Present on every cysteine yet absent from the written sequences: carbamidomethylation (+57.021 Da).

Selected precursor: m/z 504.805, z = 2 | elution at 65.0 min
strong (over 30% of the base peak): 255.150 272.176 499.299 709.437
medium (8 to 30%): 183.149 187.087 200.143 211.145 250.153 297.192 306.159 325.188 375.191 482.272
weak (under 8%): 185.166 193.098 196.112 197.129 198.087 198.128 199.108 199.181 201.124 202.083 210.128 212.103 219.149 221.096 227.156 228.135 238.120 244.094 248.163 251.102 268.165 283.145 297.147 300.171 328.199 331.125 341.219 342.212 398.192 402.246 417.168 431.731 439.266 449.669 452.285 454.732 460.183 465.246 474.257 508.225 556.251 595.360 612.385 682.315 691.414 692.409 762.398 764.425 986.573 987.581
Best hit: WLPLPGGLR
Confidence: very high
Other candidates: none in contention
Chemical formula: C49H77N13O10
Monoisotopic mass: 1007.5916 Da
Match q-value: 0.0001
Measured neutral mass: 1007.595 Da
Order not shown by the fragments: W1-L2, G6-R9
Peaks accounted for:
y4+: 402.246
y5+: 499.299
y5++: 250.153
y6+: 612.385
y7+: 709.437
b2+: 300.171
y3-NH3+: 328.199
y5-NH3+: 482.272
y6-NH3+: 595.360
y7-NH3+: 692.409
a2+: 272.176
LP-CO internal: 183.149
LP internal: 211.145
PGG internal: 212.103
GGL internal: 228.135
LPG internal: 268.165
LPGG internal: 325.188

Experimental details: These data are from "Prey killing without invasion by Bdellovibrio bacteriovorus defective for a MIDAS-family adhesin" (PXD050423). Conditions of this sample: organism: Escherichia coli prey with Bdellovibrio bacteriovorus predator; strain: B. bacteriovorus HD100 Δbd0875 on E. coli S17-1; material: empty bdelloplasts enriched by Percoll gradient; genotype: predator deletion of bd0875 (MIDAS adhesin). Protein digestion was performed with trypsin. Instrument: Q Exactive (fragmentation by HCD).